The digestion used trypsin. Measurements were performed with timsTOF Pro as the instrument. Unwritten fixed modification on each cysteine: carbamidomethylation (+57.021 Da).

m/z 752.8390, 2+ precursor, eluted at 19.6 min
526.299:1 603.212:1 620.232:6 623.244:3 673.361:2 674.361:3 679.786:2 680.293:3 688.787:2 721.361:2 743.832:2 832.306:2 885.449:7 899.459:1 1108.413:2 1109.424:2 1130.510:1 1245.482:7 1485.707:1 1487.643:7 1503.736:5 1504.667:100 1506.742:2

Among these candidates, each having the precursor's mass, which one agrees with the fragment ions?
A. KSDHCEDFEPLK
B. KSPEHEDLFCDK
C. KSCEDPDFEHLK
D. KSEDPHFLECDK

Choose C, KSCEDPDFEHLK.

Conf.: very strong
What each peak is: y4 (526.299); y5 (673.361); y7 (885.449); y11(2+) (688.787); b5 (620.232); b7 (832.306); b9 (1108.413); b10 (1245.482); b10(2+) (623.244); b11(2+) (679.786); y11-17(2+) (680.293); b5-17 (603.212); p-18(2+) (743.832); p (1504.667); b9 13C (1109.424)